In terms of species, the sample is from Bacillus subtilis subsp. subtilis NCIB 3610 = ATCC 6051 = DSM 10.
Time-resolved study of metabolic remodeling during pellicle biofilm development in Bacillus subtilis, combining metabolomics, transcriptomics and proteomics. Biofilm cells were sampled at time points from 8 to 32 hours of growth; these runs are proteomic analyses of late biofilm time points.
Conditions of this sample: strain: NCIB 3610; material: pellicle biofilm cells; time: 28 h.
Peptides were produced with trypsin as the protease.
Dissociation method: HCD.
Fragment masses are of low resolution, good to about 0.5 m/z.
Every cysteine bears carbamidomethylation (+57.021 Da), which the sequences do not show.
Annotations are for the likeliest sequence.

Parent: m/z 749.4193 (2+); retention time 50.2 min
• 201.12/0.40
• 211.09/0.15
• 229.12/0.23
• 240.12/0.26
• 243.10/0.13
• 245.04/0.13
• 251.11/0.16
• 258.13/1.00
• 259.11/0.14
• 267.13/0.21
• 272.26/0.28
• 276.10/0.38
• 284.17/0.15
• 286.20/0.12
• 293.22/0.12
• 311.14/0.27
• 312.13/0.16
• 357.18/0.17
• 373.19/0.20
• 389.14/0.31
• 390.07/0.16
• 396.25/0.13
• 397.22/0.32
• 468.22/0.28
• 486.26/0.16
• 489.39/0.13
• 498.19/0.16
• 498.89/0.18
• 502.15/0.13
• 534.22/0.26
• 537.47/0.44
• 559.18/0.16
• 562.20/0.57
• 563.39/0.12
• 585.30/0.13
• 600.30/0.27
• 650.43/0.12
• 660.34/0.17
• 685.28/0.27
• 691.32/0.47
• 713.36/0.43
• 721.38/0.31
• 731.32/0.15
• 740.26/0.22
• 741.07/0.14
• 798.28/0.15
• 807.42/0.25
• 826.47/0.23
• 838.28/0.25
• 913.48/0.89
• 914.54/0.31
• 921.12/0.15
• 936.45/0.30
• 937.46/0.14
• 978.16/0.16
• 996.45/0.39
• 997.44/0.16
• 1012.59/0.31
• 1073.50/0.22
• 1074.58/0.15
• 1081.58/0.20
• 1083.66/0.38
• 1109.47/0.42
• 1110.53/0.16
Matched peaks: 201.12 (a2+), 211.09 (b2-H2O+), 229.12 (b2+), 258.13 (a3+), 272.26 (y2+), 286.20 (b3+), 373.19 (y3+), 397.22 (b4-H2O+), 468.22 (b5-H2O+ or y4-H2O+), 486.26 (y4+ or b5+), 585.30 (b6+), 600.30 (y5+), 713.36 (y6+), 740.26 (prec-H2O++), 826.47 (y7+), 913.48 (y8+), 914.54 (y8+ isotope), 1012.59 (y9+), 1083.66 (y10+)
Proposed sequence: Q(+0.98)VGEAVSILNLTPR [firm]
Mods: deamidation on Q1
Calculated monoisotopic mass: 1496.8199 Da
Precursor error: +2.8 ppm
Intensity explained: 39%
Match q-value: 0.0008
Protein match: Large ribosomal subunit protein uL22 (rplV, P42060)
Residues: 28-41
Precursor neutral mass: 1496.824 Da
Residues the ladder does not order: Q1-V2, N10-L11, P13-R14